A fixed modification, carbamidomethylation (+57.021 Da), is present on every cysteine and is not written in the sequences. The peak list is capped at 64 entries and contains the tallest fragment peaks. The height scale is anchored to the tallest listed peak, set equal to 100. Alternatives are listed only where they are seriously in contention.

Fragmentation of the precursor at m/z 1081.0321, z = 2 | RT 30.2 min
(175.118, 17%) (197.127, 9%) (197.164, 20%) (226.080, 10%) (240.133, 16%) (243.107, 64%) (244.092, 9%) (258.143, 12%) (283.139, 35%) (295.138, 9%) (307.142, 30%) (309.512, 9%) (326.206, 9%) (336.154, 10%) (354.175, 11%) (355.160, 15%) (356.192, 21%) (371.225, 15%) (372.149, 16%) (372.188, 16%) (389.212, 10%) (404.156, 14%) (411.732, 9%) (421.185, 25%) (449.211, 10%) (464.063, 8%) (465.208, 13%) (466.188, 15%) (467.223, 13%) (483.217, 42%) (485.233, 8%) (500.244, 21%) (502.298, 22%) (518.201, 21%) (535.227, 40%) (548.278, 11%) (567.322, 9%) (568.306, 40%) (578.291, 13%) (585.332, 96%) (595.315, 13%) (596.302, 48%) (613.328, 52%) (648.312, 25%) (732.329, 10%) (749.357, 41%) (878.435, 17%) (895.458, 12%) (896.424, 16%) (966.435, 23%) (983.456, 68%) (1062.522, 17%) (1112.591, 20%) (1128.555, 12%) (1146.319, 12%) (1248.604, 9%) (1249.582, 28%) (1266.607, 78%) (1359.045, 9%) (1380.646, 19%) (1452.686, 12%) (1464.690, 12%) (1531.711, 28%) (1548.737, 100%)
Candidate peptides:
1) KENQIPANPSVSFTLNNCK (99%)
Molecular formula: C92H149N27O31S
Precursor mass error: -6.3 ppm
Explained intensity: 77%
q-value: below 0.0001
Source protein: GHMP kinase (Fjoh_1389, A5FK40)
Species: Flavobacterium johnsoniae
Neutral mass: 2160.050 Da
Residues whose order the peaks leave open: K1-E2, P6-A7, P9-V11, C18-K19
Peak labels: int(EN-H2O) = 226.080 | b2-H2O+ = 240.133 | int(NQ) = 243.107 | int(EN) = 244.092 | b2+ = 258.143 | int(PAN) = 283.139 | y2+ = 307.142 | int(SFT) = 336.154 | b3-H2O+ = 354.175 | b3-NH3+ = 355.160 | int(NQI) = 356.192 | int(ENQ) = 372.149 | b3+ = 372.188 | y3-NH3+ = 404.156 | y3+ = 421.185 | int(PANPS) = 467.223 | b4-NH3+ = 483.217 | int(ENQI) = 485.233 | b4+ = 500.244 | y4-NH3+ = 518.201 | y4+ = 535.227 | a5+ = 585.332 | b5-H2O+ = 595.315 | b5-NH3+ = 596.302 | b5+ = 613.328 | y5+ = 648.312 | y6-NH3+ = 732.329 | y6+ = 749.357 | b8-NH3+ = 878.435 | b8+ = 895.458 | y7+ = 896.424 | y8-NH3+ = 966.435 | y8+ = 983.456 | b10-NH3+ = 1062.522 | y11-NH3+ = 1249.582 | y11+ = 1266.607 | y12+ = 1380.646 | y14-NH3+ = 1531.711 | y14+ = 1548.737

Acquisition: The sample was taken from Flavobacterium johnsoniae UW101. Conditions of this sample: strain: UW101; material: soluble fraction; extract: SDS-PAGE gel bands, trypsin digest. Digestion: trypsin. MS used: Orbitrap Fusion Lumos.